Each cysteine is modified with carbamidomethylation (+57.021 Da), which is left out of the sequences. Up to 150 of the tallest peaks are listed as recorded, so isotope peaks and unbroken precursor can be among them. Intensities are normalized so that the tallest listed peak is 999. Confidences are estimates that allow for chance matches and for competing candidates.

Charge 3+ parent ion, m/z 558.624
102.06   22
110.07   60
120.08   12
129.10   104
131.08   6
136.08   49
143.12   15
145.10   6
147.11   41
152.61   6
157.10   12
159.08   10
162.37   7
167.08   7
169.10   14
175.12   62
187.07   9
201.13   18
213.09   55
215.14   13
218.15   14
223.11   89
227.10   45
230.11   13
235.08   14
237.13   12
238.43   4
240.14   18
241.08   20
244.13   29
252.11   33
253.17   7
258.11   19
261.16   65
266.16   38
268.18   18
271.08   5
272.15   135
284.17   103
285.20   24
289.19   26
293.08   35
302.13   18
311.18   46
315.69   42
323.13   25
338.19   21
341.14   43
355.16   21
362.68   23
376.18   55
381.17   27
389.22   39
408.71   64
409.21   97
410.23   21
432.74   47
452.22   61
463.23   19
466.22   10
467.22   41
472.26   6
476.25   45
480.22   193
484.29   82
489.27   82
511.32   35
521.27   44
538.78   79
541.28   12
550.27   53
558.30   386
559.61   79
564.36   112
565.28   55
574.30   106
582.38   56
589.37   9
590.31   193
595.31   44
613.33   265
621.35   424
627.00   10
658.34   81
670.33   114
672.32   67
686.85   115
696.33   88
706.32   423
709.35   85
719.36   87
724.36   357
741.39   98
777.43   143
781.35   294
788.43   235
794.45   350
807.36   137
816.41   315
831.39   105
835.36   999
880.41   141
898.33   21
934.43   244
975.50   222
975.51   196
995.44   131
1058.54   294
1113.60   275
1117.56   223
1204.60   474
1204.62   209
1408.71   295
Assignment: KRPLSPDVM(diox)EIDNK, tentative, 40%
Measured neutral mass: 1672.850 Da
Ions assigned:
- 102.06: imm. E
- 129.10: y1-H2O
- 131.08: y2²⁺
- 147.11: y1
- 244.13: y2-NH3
- 261.16: y2
- 268.18: b2-NH3
- 285.20: b2
- 376.18: y3
- 389.22: b7-NH3²⁺
- 489.27: y4
- 564.36: b5-H2O
- 582.38: b5
- 777.43: b7-NH3
- 781.35: y6
- 794.45: b7
- 880.41: y7
- 995.44: y8

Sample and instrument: The sample originates from Chlamydomonas reinhardtii. Experimental condition: material: cells, membrane-enriched pellet; treatment: UV-B; time: 16 h; medium: High Salt Medium. Peptides were generated by digestion with trypsin. Run on Q Exactive HF.